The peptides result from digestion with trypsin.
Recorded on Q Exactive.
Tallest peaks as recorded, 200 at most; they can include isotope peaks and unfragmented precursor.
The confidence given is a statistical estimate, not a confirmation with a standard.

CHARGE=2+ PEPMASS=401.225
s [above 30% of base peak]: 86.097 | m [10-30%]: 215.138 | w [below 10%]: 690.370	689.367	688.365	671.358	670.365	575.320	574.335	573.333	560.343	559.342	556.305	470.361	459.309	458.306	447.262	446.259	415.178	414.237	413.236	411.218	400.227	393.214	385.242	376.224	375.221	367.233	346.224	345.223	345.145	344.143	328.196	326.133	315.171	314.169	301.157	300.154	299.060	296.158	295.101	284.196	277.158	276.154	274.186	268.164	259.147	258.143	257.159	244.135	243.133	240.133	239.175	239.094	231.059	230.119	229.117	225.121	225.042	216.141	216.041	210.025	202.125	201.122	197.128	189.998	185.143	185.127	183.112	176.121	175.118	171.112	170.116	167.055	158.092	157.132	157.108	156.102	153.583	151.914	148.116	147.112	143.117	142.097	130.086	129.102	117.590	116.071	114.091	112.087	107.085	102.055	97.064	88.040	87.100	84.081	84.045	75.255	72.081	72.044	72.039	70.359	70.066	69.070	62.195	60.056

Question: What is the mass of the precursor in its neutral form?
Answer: Take the m/z, subtract 1.00728, multiply what remains by 2, and you get 800.435 Da.

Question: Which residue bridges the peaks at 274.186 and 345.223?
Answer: The gap comes to 71.037. The residue that fits is alanine (A), residue mass 71.037.

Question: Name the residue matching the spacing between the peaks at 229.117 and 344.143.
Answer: The two peaks differ by 115.026; this matches aspartate (D), residue mass 115.027.

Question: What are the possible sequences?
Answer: LDDLAVR
Posterior probability: 0.99

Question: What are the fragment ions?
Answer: 72.081 is imm V | 86.097 is imm L/I | 87.100 is imm L/I isotope | 88.040 is imm D | 112.087 is imm R-NH3 | 143.117 is int(AV-CO) | 157.108 is y_1-H2O | 157.132 is int(LA-CO) | 158.092 is y_1-NH3 | 171.112 is int(AV) | 175.118 is y_1 | 176.121 is y_1 isotope | 185.127 is int(LA) | 201.122 is a_2 | 202.125 is a_2 isotope | 229.117 is b_2 | 230.119 is b_2 isotope | 231.059 is int(DD) | 257.159 is y_2-NH3 | 274.186 is y_2 | 284.196 is int(LAV) | 300.154 is int(DLA) | 301.157 is int(DLA) isotope | 326.133 is b_3-H2O | 328.196 is y_3-NH3 | 344.143 is b_3 | 345.145 is b_3 isotope | 345.223 is y_3 | 346.224 is y_3 isotope | 415.178 is int(DDLA) | 458.306 is y_4 | 459.309 is y_4 isotope | 556.305 is y_5-NH3 | 573.333 is y_5 | 574.335 is y_5 isotope | 688.365 is y_6 | 689.367 is y_6 isotope | 690.370 is y_6 2nd isotope